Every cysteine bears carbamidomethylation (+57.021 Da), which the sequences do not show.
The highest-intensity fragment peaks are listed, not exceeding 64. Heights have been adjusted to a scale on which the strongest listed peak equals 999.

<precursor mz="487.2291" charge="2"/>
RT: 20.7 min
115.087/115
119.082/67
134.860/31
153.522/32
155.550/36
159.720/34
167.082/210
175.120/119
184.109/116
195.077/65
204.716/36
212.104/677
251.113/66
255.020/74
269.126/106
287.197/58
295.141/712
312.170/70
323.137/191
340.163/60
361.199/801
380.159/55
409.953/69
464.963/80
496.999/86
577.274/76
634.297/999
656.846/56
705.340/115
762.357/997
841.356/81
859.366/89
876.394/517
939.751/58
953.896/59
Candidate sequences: {"PNGAGSEWR": "firm"}
Modified residues: none
Formula: C41H60N14O14
Calculated mass: 972.4413 Da
Precursor mass error: +2.4 ppm
Bonds covered: 7 of 8
Observed mass: 972.444 Da
Residues the ladder does not order: S6-E7
Fragment matches: {"y5": 634.297, "y7": 762.357, "y2": 361.199, "b2": 212.104, "y8": 876.394, "b4-NH3": 323.137, "y1": 175.120, "a2": 184.109, "y6": 705.340, "b3": 269.126, "y8-NH3": 859.366, "y4": 577.274, "a4": 312.170, "b3-H2O": 251.113, "b2-NH3": 195.077, "b4": 340.163, "b5-NH3": 380.159}

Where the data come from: The sample derives from Homo sapiens. Peptide fragmentation: HCD.